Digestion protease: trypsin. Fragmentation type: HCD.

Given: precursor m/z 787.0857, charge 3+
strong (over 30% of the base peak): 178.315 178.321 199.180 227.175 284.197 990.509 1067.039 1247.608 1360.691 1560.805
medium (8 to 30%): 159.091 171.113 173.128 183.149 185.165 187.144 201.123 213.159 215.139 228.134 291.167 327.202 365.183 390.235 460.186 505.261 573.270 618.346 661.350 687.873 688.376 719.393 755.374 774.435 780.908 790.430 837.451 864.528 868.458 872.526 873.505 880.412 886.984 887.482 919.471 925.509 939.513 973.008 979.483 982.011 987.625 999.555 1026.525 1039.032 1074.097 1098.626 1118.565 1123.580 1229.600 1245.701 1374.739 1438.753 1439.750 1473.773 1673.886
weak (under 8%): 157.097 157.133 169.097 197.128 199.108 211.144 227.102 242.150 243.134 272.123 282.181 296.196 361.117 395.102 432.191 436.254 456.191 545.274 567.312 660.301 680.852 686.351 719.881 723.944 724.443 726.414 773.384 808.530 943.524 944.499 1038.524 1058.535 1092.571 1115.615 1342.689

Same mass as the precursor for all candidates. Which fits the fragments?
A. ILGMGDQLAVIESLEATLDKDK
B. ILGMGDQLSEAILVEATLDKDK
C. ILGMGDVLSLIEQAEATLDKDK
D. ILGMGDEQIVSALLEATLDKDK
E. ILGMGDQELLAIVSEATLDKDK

(C)
Match counts for b and y ions: 14 for A, 14 for B, 26 for C, 14 for D and 14 for E.

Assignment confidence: almost certain
Labelled peaks: 171.113 int(LG); 173.128 int(LS-CO); 185.165 int(VL-CO); 187.144 int(TL-CO); 197.128 int(TL-H2O); 199.180 a2; 201.123 int(LS); 213.159 int(VL); 215.139 int(TL); 227.175 b2; 243.134 int(IE); 272.123 int(GDV); 284.197 b3; 361.117 int(GMGD); 390.235 y3; 505.261 y4; 618.346 y5; 680.852 y12++; 686.351 b7; 719.393 y6; 780.908 y14++; 790.430 y7; 837.451 y15++; 868.458 b9-H2O; 886.984 y16++; 887.482 y16++ isotope; 919.471 y8; 944.499 y17++; 973.008 y18++; 990.509 y9; 999.555 b10; 1038.524 y19++; 1039.032 y19++ isotope; 1058.535 y20-NH3++; 1067.039 y20++; 1118.565 y10; 1123.580 y21++; 1229.600 y11-H2O; 1247.608 y11; 1342.689 y12-H2O; 1360.691 y12; 1473.773 y13; 1560.805 y14; 1673.886 y15